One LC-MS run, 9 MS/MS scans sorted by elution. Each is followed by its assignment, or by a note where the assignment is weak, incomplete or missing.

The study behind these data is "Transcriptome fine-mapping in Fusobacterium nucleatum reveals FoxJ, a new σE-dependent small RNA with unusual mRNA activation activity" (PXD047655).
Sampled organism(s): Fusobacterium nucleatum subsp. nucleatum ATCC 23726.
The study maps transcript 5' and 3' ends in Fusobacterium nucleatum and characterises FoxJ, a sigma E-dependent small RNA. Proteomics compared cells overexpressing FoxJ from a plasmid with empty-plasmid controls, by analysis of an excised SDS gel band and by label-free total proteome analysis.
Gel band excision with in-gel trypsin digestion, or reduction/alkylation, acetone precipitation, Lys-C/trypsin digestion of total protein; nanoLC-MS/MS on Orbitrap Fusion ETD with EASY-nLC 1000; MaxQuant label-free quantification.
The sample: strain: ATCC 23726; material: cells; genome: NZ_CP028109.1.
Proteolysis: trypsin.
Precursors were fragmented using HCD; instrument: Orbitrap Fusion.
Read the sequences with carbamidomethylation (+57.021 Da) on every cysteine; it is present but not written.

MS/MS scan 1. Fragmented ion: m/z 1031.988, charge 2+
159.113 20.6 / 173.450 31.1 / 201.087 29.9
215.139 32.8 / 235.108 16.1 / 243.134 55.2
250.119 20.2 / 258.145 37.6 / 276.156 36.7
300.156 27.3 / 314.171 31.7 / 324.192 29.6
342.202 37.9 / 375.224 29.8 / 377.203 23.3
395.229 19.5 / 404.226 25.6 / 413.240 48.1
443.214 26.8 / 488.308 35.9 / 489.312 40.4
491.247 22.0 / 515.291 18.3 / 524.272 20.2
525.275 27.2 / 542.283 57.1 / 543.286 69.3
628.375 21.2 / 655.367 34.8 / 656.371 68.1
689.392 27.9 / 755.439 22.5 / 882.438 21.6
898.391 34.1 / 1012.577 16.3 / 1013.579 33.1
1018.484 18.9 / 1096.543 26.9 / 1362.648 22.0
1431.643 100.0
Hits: no reliable match

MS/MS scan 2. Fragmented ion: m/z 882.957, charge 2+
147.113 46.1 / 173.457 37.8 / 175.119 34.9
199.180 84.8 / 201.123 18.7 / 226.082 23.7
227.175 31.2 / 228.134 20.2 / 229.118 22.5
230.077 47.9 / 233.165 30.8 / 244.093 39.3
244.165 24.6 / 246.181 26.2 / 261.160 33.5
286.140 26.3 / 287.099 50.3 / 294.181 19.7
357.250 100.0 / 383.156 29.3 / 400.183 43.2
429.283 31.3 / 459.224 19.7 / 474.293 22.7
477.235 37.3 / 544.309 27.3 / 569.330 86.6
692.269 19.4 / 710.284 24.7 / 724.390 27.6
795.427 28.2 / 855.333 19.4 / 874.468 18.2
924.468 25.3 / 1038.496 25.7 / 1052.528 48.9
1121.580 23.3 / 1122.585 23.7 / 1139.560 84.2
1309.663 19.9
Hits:
#1 IINN[Deamidated]GLSGAEASYDLVK: probable
#2 IIN[Deamidated]NGLSGAEASYDLVK: unlikely
The peaks do not settle the modification site.
PTMs: deamidation on N4
Explained intensity: 40%
Cleavages seen: 10 of 16
Marked peaks, assuming the first: 147.113 [y1], 199.180 [a2], 227.175 [b2], 246.181 [y2], 286.140 [internal N[Deamidated]GL], 287.099 [internal NN[Deamidated]G], 400.183 [internal INN[Deamidated]G], 474.293 [y4], 724.390 [y6], 795.427 [y7], 924.468 [y8], 1052.528 [y10], 1139.560 [y11], 1309.663 [y13]

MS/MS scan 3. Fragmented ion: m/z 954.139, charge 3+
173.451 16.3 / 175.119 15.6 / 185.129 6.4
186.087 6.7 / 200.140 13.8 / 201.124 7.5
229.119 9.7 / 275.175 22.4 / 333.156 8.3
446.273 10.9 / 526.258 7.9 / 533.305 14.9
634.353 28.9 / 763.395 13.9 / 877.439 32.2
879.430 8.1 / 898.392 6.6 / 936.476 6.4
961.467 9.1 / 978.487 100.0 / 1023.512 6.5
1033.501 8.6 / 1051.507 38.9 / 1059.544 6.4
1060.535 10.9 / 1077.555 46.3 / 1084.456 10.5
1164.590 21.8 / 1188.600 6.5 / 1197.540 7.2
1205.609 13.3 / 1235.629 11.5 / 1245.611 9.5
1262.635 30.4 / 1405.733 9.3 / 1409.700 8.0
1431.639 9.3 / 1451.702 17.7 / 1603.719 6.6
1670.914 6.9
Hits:
#1 IDYSGNK[Methyl]STALATDFGQVTNETSGTIR: likely
Marked peaks: 175.119 [y1], 185.129 [internal AL], 186.087 [internal GQ], 201.124 [a2], 229.119 [b2], 333.156 [internal FGQ], 446.273 [y4], 526.258 [b10^2], 533.305 [y5], 634.353 [y6], 763.395 [y7], 877.439 [y8], 879.430 [b8], 961.467 [y9-17], 978.487 [y9], 1023.512 [a10], 1033.501 [b10-18], 1051.507 [b10], 1059.544 [y10-18], 1060.535 [y10-17], 1077.555 [y10], 1164.590 [b11], 1205.609 [y11], 1235.629 [b12], 1245.611 [y12-17], 1262.635 [y12], 1409.700 [y13], 1451.702 [b14]

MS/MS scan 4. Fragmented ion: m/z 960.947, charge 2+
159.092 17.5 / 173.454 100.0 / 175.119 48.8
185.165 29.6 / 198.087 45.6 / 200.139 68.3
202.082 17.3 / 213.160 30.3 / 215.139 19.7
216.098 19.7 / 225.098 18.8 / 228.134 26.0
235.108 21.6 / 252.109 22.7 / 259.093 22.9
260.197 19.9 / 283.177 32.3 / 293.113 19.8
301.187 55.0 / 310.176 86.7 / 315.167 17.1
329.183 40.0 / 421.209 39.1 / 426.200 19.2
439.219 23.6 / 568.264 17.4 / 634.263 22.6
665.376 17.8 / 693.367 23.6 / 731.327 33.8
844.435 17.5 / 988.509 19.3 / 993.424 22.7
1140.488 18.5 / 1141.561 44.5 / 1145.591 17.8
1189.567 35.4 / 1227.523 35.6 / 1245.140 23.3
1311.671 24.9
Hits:
#1 GTGILNHSFFDYEEYK selected as M+1: confident
PTMs: none
Explained intensity: 42%
Cleavages seen: 9 of 15
Marked peaks: 198.087 [b3-18], 216.098 [b3], 301.187 [a4], 310.176 [y2], 329.183 [b4], 421.209 [y3-18], 439.219 [y3], 568.264 [y4], 665.376 [a7], 693.367 [b7], 731.327 [y5], 993.424 [y7], 1140.488 [y8], 1189.567 [b11], 1227.523 [y9]

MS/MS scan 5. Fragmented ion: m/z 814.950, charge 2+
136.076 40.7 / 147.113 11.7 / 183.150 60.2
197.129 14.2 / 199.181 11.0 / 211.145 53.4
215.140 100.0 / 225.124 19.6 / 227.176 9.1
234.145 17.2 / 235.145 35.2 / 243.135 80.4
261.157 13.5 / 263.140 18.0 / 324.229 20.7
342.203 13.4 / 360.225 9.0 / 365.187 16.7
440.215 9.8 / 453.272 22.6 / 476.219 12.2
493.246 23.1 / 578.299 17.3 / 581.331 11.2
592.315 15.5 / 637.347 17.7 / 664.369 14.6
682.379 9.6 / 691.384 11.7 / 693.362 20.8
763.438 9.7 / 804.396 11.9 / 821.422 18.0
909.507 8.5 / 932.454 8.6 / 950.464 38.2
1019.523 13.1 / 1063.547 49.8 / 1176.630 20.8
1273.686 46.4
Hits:
#1 ELLPLLEQTVQMSK: confident
PTMs: none
Explained intensity: 76%
Cleavages seen: 12 of 13
Marked peaks: 147.113 [y1], 183.150 [internal LP-28], 199.181 [internal LL-28], 211.145 [internal LP], 215.140 [a2], 225.124 [b2-18], 227.176 [internal LL], 234.145 [y2], 243.135 [b2], 324.229 [internal LLP], 365.187 [y3], 453.272 [b4], 476.219 [y4-17], 493.246 [y4], 581.331 [internal PLLEQ], 592.315 [y5], 637.347 [y11^2], 682.379 [internal PLLEQT], 693.362 [y6], 804.396 [y7-17], 821.422 [y7], 932.454 [y8-18], 950.464 [y8], 1063.547 [y9], 1176.630 [y10], 1273.686 [y11]

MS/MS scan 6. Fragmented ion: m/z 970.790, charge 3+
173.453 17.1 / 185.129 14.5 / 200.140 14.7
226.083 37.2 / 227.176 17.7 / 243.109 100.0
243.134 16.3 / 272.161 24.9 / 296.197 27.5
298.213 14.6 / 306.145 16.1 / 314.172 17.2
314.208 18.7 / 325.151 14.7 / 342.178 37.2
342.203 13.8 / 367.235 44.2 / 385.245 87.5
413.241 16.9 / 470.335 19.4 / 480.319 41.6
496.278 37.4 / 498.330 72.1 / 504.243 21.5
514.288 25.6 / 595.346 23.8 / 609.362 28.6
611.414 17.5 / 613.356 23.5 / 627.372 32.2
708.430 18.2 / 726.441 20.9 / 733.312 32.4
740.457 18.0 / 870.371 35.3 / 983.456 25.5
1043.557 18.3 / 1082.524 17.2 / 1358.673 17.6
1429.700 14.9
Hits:
#1 NQVSAFVDNDYDLAYLVLHGGN[Deamidated]GENGK: probable
PTMs: deamidation on N22
Explained intensity: 33%
Cleavages seen: 9 of 26
Marked peaks: 226.083 [b2-17], 243.109 [b2], 306.145 [internal SAF], 325.151 [b3-17], 342.178 [b3], 504.243 [y5], 733.312 [y8], 870.371 [y9], 983.456 [y10], 1082.524 [y11], 1358.673 [y13], 1429.700 [y14]

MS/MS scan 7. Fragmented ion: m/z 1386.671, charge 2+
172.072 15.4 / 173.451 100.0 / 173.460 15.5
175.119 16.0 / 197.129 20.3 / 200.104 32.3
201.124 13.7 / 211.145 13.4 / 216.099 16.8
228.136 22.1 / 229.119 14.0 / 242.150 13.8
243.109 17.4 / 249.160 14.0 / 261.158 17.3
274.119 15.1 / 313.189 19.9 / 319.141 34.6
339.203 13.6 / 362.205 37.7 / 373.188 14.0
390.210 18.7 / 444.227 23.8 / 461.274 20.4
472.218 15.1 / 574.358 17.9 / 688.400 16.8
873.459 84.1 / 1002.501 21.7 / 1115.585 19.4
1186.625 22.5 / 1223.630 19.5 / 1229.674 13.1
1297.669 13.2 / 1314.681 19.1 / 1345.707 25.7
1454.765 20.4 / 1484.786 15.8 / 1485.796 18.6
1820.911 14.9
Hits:
#1 GAALASDTELEITNYETSFANLVTNK: probable
PTMs: none
Explained intensity: 20%
Cleavages seen: 8 of 25
Marked peaks: 200.104 [b3], 261.158 [y2], 313.189 [b4], 362.205 [y3], 461.274 [y4], 574.358 [y5], 688.400 [y6], 1223.630 [y11]

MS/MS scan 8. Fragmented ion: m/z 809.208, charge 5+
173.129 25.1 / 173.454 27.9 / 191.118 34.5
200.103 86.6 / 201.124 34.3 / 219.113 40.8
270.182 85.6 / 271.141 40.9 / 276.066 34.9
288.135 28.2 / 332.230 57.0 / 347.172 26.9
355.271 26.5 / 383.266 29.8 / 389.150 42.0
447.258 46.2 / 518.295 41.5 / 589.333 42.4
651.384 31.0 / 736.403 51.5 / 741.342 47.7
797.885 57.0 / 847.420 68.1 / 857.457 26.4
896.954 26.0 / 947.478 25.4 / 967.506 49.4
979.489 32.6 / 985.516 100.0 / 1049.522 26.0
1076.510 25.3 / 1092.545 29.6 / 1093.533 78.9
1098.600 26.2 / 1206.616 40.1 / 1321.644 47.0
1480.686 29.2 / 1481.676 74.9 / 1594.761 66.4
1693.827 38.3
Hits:
#1 VGIIGAGTMGAGIAQAFAQTEGFTVVLCDINNEFAAN[Deamidated]GKK: probable
PTMs: deamidation on N37
Explained intensity: 93%
Cleavages seen: 20 of 39
Marked peaks: 173.129 [internal TV-28], 191.118 [internal AF-28], 200.103 [internal AQ], 201.124 [internal TV], 219.113 [internal AF], 270.182 [b3], 271.141 [internal AQA], 276.066 [internal CD], 332.230 [y3], 347.172 [internal QAF], 355.271 [a4], 383.266 [b4], 389.150 [internal LCD], 447.258 [y4], 518.295 [y5], 589.333 [y6], 651.384 [b8-18], 736.403 [y7], 741.342 [y13^2], 797.885 [y14^2], 847.420 [y15^2], 857.457 [b10], 896.954 [y16^2], 947.478 [y17^2], 967.506 [b12-18], 979.489 [y9], 985.516 [b12], 1049.522 [y19^2], 1076.510 [y10-17], 1093.533 [y10], 1098.600 [b13], 1206.616 [y11], 1321.644 [y12], 1481.676 [y13], 1594.761 [y14], 1693.827 [y15]

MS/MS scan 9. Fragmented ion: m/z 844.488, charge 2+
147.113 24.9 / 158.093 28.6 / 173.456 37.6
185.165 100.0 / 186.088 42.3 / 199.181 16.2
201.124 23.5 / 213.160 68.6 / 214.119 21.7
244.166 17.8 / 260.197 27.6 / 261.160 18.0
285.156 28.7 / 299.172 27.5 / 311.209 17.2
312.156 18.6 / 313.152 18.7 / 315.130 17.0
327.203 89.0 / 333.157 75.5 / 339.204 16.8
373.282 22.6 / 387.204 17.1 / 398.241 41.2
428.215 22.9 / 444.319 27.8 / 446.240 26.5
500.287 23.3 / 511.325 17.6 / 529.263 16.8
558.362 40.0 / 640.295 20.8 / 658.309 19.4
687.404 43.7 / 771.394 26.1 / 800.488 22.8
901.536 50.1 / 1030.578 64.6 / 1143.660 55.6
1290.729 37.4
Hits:
#1 LVNAFLETVE[Methyl]NALLK: unlikely
Marked peaks: 147.113 [y1], 158.093 [internal NA-28], 185.165 [a2], 186.088 [internal NA], 201.124 [internal TV], 213.160 [b2], 214.119 [internal VN], 260.197 [y2], 261.160 [internal FL], 285.156 [internal VNA], 299.172 [internal NAL], 327.203 [b3], 333.157 [internal NAF], 373.282 [y3], 398.241 [b4], 428.215 [internal VE[Methyl]NA], 444.319 [y4], 446.240 [internal NAFL], 558.362 [y5], 800.488 [y7], 901.536 [y8], 1030.578 [y9], 1143.660 [y10], 1290.729 [y11]